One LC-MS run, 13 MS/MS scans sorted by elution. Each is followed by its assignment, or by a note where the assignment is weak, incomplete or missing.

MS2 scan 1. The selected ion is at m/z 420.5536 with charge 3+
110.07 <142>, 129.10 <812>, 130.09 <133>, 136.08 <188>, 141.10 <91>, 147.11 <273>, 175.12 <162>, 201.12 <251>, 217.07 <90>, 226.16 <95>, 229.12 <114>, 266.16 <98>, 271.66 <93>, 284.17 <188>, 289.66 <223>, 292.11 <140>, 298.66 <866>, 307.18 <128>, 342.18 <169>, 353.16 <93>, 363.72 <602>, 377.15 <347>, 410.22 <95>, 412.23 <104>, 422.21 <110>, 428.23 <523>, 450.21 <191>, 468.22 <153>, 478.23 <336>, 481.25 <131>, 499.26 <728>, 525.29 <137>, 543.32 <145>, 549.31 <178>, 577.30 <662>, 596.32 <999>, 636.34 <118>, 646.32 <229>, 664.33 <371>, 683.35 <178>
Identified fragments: none made
Best match: no reliable match

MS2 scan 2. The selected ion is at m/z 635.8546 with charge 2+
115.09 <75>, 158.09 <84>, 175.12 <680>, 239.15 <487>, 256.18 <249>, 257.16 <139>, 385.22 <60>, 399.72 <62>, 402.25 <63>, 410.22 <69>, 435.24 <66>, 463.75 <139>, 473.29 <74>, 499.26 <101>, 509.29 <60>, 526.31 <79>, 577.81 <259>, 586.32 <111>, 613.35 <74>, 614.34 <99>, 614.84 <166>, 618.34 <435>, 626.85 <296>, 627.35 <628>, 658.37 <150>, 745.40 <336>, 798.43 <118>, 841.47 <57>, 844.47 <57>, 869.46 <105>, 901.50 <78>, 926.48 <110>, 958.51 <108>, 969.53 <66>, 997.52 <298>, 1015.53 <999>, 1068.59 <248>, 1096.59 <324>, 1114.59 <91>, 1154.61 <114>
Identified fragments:
175.12,y_1 +R
402.25,y_3 +QV
1015.53,y_8
1114.59,y_9 +V
256.18,b_2 +RV
869.46,b_7
435.24,b_7^2
997.52,b_8 +Q
499.26,b_8^2
1096.59,b_9 +V
158.09,y_1-NH3
257.16,y_2-NH3
385.22,y_3-NH3
239.15,b_2-NH3
1068.59,a_9
626.85,prec-H2O^2
627.35,prec-NH3^2
Best match: RVQEELNQVR
Estimated probability: 35%
Competing matches: -

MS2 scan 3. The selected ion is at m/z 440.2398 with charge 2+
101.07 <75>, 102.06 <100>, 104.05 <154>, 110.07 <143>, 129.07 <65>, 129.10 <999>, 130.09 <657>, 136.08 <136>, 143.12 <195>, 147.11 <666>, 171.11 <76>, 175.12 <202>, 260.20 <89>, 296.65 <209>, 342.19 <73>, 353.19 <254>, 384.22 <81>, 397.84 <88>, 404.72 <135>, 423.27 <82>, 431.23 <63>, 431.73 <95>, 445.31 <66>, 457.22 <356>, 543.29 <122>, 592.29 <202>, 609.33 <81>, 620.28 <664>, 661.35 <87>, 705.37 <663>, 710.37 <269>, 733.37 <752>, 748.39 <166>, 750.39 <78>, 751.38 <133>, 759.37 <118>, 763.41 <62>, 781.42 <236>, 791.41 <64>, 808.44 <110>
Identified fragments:
147.11,y_1 +K
260.20,y_2 +L
423.27,y_3 +Y
808.44,y_7
404.72,y_7^2
129.07,b_2 +AG
342.19,b_4 +GR
457.22,b_5 +D
620.28,b_6 +Y
733.37,b_7 +L
129.10,y_1-H2O
130.09,y_1-NH3
791.41,y_7-NH3
101.07,a_2
592.29,a_6
705.37,a_7
431.23,prec-H2O^2
431.73,prec-NH3^2
136.08,immonium Y
Best match: AGGRDYLK
Estimated probability: 85%
Competing matches: -
Cleavages seen: 6 of 7 | Residues whose order the peaks leave open: G3-R4

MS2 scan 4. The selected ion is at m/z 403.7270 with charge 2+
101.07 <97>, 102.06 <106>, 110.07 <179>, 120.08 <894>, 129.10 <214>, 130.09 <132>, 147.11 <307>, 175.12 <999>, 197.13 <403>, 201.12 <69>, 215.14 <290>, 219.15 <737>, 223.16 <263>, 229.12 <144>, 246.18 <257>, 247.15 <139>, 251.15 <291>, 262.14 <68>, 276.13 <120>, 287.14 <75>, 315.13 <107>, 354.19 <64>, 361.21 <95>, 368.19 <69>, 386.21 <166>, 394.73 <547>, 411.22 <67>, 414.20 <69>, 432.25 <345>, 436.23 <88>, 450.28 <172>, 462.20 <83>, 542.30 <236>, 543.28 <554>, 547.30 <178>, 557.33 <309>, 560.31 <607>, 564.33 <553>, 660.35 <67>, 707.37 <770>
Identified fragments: none made
Best match: not identified

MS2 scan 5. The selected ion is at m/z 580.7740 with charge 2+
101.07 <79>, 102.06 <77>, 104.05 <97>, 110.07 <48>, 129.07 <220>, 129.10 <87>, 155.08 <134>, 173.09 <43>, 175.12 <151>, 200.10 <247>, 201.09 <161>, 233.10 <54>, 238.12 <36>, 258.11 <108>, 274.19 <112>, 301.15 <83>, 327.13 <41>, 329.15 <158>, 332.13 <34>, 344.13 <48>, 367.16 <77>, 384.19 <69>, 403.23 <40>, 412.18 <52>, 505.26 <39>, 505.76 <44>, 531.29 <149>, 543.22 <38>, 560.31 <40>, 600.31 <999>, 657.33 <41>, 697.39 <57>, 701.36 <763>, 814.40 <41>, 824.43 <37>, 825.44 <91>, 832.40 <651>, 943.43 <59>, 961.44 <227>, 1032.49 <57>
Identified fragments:
175.12,y_1 +R
961.44,y_8
1032.49,y_9 +A
200.10,b_2 +QA
943.43,y_8-H2O
101.07,a_1
102.06,immonium E
Best match: QAGEEDRAER
Estimated probability: 35%
Competing matches: QAEGEDRAER (5%)

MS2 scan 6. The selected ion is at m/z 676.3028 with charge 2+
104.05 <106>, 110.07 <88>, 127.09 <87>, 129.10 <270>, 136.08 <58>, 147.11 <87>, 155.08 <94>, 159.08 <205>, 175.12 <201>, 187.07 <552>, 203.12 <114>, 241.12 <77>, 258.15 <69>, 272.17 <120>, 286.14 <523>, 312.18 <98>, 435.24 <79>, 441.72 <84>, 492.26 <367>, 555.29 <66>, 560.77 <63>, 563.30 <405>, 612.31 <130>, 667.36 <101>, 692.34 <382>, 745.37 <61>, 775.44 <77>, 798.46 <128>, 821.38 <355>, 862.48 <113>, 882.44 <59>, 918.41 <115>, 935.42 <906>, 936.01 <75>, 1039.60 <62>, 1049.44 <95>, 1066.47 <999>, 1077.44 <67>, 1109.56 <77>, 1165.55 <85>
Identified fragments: none made
Best match: not identified

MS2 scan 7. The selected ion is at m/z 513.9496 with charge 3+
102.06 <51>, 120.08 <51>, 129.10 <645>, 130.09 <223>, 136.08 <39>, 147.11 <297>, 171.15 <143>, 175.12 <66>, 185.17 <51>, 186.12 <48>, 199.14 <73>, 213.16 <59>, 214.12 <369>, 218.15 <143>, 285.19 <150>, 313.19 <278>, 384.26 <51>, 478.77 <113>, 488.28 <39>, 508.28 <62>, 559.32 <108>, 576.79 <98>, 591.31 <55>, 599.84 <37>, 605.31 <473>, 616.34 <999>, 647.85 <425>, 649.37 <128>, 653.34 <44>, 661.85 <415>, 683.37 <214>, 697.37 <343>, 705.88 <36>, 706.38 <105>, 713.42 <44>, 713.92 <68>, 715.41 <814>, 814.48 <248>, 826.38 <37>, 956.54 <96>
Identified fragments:
147.11,y_1 +K
218.15,y_2 +A
576.79,b_9^2
605.31,b_10^2 +G
661.85,b_11^2 +L
697.37,b_12^2 +A
129.10,y_1-H2O
130.09,y_1-NH3
706.38,b_5-H2O
508.28,prec-NH3^3
102.06,immonium E
120.08,immonium F
136.08,immonium Y
Best match: RFTRYELGEGLAK
Estimated probability: 90%
Competing matches: -
Cleavages seen: 4 of 12 | Residues whose order the peaks leave open: R1-E9
Probably co-isolated: GGVVVGAEIAR (2+, m/z 514.30): y_1 175.12, b_3 214.12, b_4 313.19, y_4 488.28, y_5 559.32, y_6 616.34, y_7 715.41, y_8 814.48

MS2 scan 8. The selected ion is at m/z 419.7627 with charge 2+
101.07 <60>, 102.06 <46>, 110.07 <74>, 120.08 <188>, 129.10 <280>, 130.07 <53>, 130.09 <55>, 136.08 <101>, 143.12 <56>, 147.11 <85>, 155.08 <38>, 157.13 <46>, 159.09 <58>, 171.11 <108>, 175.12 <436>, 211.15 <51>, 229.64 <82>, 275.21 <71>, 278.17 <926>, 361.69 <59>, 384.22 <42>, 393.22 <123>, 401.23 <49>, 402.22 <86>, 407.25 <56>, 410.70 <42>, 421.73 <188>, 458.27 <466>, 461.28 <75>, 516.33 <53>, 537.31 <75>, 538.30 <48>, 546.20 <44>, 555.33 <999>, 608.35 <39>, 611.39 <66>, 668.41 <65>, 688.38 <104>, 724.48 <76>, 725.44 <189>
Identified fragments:
175.12,y_1 +R
458.27,y_4 +PVS
229.64,y_4^2
555.33,y_5 +P
278.17,y_5^2
668.41,y_6 +L
725.44,y_7 +G
171.11,b_2 +LG
537.31,y_5-H2O
538.30,y_5-NH3
143.12,a_2
211.15,LP internal
Best match: LGLPPVSR
Estimated probability: 90%
Competing matches: -
Cleavages seen: 5 of 7 | Residues whose order the peaks leave open: P5-S7

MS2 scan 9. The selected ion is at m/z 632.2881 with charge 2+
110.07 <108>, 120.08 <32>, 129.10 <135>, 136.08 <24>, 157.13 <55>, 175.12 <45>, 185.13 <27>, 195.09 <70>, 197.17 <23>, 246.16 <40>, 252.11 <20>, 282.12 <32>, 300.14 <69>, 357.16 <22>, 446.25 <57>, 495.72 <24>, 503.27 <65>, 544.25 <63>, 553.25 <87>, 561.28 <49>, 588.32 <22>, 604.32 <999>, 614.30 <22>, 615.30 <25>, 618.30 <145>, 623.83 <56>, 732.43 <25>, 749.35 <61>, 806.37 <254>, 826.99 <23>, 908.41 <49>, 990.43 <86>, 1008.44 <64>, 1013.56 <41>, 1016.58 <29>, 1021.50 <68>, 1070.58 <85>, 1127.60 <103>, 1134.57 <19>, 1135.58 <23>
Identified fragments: none made
Best match: none found

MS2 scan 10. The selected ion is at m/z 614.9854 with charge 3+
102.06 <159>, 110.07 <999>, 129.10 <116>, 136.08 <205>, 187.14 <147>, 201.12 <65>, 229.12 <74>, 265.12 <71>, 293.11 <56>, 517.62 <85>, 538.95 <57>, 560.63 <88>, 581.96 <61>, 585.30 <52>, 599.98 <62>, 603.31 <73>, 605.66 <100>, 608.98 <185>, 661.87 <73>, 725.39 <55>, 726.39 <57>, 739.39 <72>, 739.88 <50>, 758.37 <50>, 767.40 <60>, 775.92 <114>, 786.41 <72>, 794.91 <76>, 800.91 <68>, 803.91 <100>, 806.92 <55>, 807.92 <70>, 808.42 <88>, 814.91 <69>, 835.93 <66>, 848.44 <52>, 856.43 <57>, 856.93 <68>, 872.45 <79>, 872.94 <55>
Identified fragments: none made
Best match: unknown

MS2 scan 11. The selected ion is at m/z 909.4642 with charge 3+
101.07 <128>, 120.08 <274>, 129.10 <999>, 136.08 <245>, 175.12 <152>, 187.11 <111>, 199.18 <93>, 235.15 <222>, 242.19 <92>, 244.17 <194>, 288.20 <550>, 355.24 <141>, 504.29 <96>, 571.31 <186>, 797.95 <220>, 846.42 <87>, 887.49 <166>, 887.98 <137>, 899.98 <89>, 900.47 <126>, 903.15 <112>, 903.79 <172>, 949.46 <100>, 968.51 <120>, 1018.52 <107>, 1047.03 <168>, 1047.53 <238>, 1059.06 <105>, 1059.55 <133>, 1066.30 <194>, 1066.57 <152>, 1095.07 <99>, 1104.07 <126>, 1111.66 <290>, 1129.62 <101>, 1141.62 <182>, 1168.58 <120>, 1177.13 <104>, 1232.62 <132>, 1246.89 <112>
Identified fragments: none made
Best match: not identified

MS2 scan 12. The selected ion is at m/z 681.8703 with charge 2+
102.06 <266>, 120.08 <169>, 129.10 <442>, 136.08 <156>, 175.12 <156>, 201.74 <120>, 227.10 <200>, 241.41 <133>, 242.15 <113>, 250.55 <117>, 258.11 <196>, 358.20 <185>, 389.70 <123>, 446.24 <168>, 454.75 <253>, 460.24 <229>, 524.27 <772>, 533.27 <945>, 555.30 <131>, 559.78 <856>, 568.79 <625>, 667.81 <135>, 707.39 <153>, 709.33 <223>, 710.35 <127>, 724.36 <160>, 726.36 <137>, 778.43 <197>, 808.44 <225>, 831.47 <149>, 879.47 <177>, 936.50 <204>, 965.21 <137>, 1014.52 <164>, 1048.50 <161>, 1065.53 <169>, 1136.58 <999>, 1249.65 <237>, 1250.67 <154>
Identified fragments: none made
Best match: no reliable match

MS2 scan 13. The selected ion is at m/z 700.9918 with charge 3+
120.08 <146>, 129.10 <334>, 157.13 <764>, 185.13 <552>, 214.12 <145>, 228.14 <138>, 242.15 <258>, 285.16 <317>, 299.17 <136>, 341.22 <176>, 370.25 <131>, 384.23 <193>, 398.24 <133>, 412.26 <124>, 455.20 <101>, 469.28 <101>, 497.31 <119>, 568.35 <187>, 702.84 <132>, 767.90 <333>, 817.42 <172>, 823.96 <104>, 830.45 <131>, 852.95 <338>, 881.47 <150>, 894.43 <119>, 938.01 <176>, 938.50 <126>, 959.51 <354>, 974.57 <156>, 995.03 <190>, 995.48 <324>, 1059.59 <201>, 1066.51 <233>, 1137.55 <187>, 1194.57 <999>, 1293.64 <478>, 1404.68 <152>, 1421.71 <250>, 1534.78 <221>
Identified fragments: none made
Best match: no peptide assigned
A peptide near this m/z would explain some peaks: LAGGVAVIQVGAATETEMKEK (3+, m/z 701.38): b_2 185.13, b_3 242.15, b_4 299.17, b_6 469.28, b_7 568.35, y_9 1066.51, y_11 1194.57, y_12 1293.64, y_14 1534.78

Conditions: The sample analysed here came from Desulfofundulus sp. TPOSR. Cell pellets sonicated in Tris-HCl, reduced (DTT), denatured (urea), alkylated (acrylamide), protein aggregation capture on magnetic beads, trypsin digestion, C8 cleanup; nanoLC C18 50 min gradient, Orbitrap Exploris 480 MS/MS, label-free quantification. Conditions of this sample: strain: TPOSR (DSM 110707); genome: GCF_011393055.1; material: cells; treatment: lactate (20 mM) as electron donor; time: mid-exponential phase. Proteins were subjected to digestion with trypsin. Instrument: Orbitrap Exploris 480, HCD.